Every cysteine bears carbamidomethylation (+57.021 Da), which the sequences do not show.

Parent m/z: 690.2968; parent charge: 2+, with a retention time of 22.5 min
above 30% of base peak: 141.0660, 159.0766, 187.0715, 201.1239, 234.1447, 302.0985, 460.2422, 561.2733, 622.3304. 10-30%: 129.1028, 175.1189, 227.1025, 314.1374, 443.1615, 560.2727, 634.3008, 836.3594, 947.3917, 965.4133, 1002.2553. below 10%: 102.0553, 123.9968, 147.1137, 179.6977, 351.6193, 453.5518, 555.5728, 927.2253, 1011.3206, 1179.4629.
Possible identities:
1. GEDIESDSSPESK (0.99)
Mods: none
Formula: C54H86N14O28
Error: +3.9 ppm
Intensity explained: 60%
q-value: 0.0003
Interpreted peaks:
302.0985 → b3
460.2422 → y4
187.0715 → b2
159.0766 → a2
234.1447 → y2
836.3594 → y8
227.1025 → internal PE
129.1028 → y1-H2O
965.4133 → y9
634.3008 → y6
314.1374 → internal SPE
947.3917 → y9-H2O
102.0553 → imm. E
147.1137 → y1

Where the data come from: Recorded for this sample: material: cell pellet. Protease used: trypsin. MS/MS acquired on Q Exactive.